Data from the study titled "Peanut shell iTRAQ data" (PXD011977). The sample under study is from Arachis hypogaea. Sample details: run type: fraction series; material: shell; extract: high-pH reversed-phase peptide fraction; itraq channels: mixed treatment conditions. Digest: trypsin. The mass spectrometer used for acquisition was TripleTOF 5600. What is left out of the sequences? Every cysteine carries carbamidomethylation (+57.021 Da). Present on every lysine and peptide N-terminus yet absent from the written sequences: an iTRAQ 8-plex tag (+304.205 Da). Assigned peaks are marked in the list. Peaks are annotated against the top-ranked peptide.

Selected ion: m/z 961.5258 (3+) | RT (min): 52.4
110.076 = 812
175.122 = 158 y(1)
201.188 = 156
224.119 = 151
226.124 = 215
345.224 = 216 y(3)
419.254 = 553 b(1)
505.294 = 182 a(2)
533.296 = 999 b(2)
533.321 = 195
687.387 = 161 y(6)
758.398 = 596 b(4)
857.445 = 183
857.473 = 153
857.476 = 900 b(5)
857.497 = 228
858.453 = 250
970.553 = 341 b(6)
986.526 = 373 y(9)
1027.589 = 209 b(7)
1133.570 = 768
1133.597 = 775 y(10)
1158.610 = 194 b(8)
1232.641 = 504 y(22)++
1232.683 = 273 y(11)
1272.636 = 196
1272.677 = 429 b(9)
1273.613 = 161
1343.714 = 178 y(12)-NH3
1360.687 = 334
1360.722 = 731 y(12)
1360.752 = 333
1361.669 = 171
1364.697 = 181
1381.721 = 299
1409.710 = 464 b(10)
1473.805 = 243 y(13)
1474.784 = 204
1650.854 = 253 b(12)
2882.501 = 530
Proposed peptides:
- NNPQVLGMNHIQVFEAVVNELGR | 99%
Modified residues: only the fixed ones; Monoisotopic mass: 2881.5176 Da; Mass error: +13.2 ppm; Intensity explained: 61%; Bond coverage: 16 of 22; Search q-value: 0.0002; Protein's organism: Arachis hypogaea; Precursor neutral mass: 2881.556 Da